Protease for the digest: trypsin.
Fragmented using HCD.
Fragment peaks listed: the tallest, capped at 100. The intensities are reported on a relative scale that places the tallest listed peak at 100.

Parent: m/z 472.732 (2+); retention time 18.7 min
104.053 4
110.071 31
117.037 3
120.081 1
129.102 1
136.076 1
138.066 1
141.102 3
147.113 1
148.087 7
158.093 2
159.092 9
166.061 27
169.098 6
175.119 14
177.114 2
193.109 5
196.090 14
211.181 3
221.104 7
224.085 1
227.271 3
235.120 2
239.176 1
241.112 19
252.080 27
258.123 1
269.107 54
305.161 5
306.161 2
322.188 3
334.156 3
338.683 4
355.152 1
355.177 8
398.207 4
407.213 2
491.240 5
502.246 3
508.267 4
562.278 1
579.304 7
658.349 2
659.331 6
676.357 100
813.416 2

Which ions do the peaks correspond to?
104.053 (imm M), 110.071 (imm H), 120.081 (imm F), 141.102 (internal PA-CO), 158.093 (y1-NH3), 159.092 (imm W), 169.098 (internal PA), 175.119 (y1), 235.120 (internal HP), 241.112 (a2), 258.123 (internal AW), 269.107 (b2), 305.161 (y2-NH3), 306.161 (internal WF-CO), 322.188 (y2), 334.156 (internal WF), 338.683 (y5++), 355.177 (internal PAW), 407.213 (y6++), 491.240 (y3-NH3), 502.246 (internal PAWF), 508.267 (y3), 562.278 (y4-NH3), 579.304 (y4), 659.331 (y5-NH3), 676.357 (y5), 813.416 (y6)

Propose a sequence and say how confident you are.
MHPAWFR
Confidence: confident, 99%

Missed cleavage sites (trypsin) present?
There are none.

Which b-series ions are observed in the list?
b2.